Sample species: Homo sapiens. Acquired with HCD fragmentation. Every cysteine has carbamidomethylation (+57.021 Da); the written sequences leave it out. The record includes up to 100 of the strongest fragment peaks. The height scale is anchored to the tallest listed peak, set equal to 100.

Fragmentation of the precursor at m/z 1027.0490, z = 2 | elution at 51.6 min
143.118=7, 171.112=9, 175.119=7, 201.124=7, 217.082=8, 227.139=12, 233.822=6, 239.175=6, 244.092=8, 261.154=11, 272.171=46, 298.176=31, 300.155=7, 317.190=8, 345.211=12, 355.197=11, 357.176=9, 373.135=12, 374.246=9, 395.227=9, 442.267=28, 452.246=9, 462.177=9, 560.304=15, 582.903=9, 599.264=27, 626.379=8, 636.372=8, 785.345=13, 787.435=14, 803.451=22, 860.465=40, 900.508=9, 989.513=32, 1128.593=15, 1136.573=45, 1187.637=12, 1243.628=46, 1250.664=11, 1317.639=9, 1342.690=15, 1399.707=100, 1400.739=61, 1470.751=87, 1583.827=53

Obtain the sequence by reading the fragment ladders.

The 2+ precursor ion, m/z 1027.0490, has neutral mass 2052.083 Da.

y series, read from the C-terminus, beginning at water plus a proton (19.018):
y1 175.119: +156.101 = R
y3 317.190: +142.071 = perhaps A + A
y? 787.435: +470.245 = an open gap
y? 900.508: +113.073 = L/I
y? 1128.593: +228.085 = a gap, perhaps M + P, or N + N
y? 1243.628: +115.035 = D
y? 1342.690: +99.062 = V
y? 1399.707: +57.017 = G
y? 1470.751: +71.044 = A
y? 1583.827: +113.076 = L/I
Last y ion to MH+: 469.26 = an open gap

Start at 1.007 (a proton) and follow the b series from the N-terminus:
b2 171.112: +170.105 = a gap, perhaps A + V, or G + L/I
b3 300.155: +129.043 = E
b4 357.176: +57.021 = G

b 357.176 plus y 1583.827 differs from the neutral mass plus two protons by 113.10 = L/I

Putting the steps together: <gap 170.105>EGLLAGVD<gap 228.085>L<gap 470.245><gap 142.071>R. This is not a full sequence. L = Leu or Ile.

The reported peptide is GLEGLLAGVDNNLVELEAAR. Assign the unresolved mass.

170.105 = GL (calculated 170.106)
228.085 = NN (calculated 228.086)
470.245 = VELE (calculated 470.238)
142.071 = AA (calculated 142.074)
Whole peptide: calculated 2052.085 Da, measured 2052.083.

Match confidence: 0.99
Assigned peaks: 1399.707 = y13 | 1470.751 = y14 | 1583.827 = y15 | 1243.628 = y11 | 1136.573 = b12-NH3 | 1128.593 = y10 | 1342.690 = y12 | 787.435 = y7 | 900.508 = y8 | 452.246 = b5-H2O | 171.112 = b2 | 357.176 = b4 | 317.190 = y3 | 636.372 = b7-H2O | 175.119 = y1 | 300.155 = b3 | 143.118 = a2